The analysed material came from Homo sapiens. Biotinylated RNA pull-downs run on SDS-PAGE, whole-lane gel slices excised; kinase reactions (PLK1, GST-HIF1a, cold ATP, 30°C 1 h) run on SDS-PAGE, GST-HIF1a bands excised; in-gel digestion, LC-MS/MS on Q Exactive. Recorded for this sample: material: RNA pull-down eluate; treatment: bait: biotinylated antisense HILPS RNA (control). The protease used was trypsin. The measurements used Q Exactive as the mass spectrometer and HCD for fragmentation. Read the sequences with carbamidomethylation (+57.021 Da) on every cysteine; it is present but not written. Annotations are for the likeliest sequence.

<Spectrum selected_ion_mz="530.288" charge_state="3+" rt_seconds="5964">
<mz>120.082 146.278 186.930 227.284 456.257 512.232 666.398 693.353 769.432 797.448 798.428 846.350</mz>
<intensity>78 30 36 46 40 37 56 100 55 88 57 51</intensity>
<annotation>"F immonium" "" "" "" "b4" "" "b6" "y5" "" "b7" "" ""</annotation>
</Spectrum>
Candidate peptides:
- REGLPLMVFANWR [90%]
PTMs: none
Calculated mass: 1587.8344 Da
Explained intensity: 54%
Precursor neutral mass: 1587.842 Da
Termini: one end was not made by the enzyme